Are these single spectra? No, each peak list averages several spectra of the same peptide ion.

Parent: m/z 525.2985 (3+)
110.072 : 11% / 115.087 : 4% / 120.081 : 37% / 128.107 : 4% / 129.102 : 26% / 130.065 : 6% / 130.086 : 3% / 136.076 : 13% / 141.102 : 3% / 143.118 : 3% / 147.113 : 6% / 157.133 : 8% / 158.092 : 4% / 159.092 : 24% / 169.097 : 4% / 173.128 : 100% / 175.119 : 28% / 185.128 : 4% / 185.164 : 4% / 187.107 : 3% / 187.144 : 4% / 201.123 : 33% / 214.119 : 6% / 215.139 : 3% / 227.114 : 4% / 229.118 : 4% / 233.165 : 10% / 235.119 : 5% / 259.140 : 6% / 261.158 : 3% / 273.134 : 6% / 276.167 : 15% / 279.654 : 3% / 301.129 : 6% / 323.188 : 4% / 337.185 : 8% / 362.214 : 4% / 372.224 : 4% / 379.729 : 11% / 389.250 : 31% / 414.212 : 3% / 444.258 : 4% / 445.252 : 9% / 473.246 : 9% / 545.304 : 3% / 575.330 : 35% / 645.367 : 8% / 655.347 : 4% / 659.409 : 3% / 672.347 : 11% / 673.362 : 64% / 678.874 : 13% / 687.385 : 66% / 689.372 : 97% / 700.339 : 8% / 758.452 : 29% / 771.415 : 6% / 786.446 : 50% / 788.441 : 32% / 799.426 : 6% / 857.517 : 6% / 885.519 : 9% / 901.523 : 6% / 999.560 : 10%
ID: SLSRTQIVNWLTR (prob. 0.99)
Formula: C69H116N22O20 | Theoretical neutral mass: 1572.8736 Da | Intensity explained: 78% | From protein: PEP-dependent dihydroxyacetone kinase, ADP-binding subunit DhaL (dhaL, P76014) | Protein positions: 2-14 | Taxon: Escherichia coli | Order not shown by the fragments: S1-L2, S3-R4
Fragment assignments: 158.092 y1-NH3; 159.092 imm W; 173.128 a2; 175.119 y1; 187.144 int LT-CO; 201.123 b2; 214.119 b4-NH3++; 215.139 int LT; 259.140 y2-NH3; 273.134 int NW-CO; 276.167 y2; 279.654 y4-NH3++; 301.129 int NW; 337.185 b6++; 372.224 y3-NH3; 389.250 y3; 414.212 int NWL; 444.258 b4; 473.246 int SRTQ; 545.304 b5; 575.330 y4; 645.367 a6; 655.347 b6-H2O; 672.347 y5-NH3; 673.362 b6; 678.874 y11-NH3++; 687.385 y11++; 689.372 y5; 758.452 a7; 771.415 y6-NH3; 786.446 b7; 788.441 y6; 857.517 a8; 885.519 b8; 901.523 y7; 999.560 b9

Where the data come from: Origin (species): Escherichia coli. Acquired with HCD fragmentation.